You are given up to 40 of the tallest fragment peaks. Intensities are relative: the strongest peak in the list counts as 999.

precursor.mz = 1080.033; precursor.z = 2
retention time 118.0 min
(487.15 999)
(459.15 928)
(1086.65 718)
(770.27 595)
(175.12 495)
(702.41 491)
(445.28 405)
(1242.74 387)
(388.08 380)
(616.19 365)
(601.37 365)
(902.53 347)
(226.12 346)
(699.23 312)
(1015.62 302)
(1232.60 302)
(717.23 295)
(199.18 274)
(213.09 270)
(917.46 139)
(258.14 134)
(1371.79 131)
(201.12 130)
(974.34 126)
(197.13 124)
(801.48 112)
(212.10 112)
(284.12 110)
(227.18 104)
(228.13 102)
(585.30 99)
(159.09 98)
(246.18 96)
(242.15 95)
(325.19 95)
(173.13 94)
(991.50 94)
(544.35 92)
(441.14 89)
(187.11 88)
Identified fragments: {"246.18": "y2 +VK", "445.28": "y4 +AQ", "544.35": "y5 +V", "601.37": "y6 +G", "702.41": "y7 +T", "801.48": "y8 +V", "902.53": "y9 +T", "1015.62": "y10 +L", "1086.65": "y11 +A", "1242.74": "y13 +GV", "1371.79": "y14 +E", "388.08": "b3 +C(+39.99)ED", "487.15": "b4 +V", "616.19": "b5 +E", "717.23": "b6 +T", "974.34": "b9 +AEG", "699.23": "b6-H2O", "770.27": "b7-H2O", "459.15": "a4", "173.13": "internal TV-CO", "201.12": "internal TV", "228.13": "internal QV", "258.14": "internal VTG"}
Hits:
1. C(+39.99)EDVETAEGVALTVTGVAQVK [0.70]
Precursor neutral mass: 2158.051 Da

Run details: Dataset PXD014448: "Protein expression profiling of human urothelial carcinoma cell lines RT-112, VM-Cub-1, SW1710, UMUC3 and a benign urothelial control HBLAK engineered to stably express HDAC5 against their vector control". The biological material was derived from Homo sapiens. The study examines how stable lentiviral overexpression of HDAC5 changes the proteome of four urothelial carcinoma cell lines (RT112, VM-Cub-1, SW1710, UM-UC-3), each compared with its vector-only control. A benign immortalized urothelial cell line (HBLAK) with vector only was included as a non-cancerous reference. Sample details: strain: SW1710; material: cultured cells; genotype: empty vector control; health: urothelial carcinoma; medium: DMEM GlutaMAX with 10% fetal calf serum. The sample was digested using trypsin. Data were collected with HCD fragmentation on Q Exactive.